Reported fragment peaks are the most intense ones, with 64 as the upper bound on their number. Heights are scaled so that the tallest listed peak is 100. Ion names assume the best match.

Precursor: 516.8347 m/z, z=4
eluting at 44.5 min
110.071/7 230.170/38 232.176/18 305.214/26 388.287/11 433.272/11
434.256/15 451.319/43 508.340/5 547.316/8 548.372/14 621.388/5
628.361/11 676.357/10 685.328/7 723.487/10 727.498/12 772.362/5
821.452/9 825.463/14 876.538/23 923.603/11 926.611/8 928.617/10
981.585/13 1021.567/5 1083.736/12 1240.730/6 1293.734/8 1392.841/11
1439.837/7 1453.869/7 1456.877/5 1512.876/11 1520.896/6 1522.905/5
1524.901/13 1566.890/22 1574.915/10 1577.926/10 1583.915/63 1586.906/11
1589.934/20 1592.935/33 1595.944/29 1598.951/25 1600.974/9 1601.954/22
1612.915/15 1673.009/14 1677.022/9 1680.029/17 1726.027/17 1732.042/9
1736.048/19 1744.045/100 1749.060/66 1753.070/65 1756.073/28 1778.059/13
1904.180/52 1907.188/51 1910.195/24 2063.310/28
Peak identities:
451.319,y1
1083.736,y4
434.256,b1
981.585,b3
305.214,cleaved tag
Possible peptides:
* (+304.21)-EK(+304.21)DTVK(+304.21)K(+304.21) | highly likely
Monoisotopic mass: 2063.3097 Da
Matched intensity: 9%
Bond coverage: 3 of 6
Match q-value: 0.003
Protein: Ribosome-binding protein 1 (Rrbp1, Q99PL5)
Taxon: Mus musculus

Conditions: The sample material stems from Mus musculus. The digest was prepared with trypsin. The peptides were measured on Orbitrap Fusion Lumos.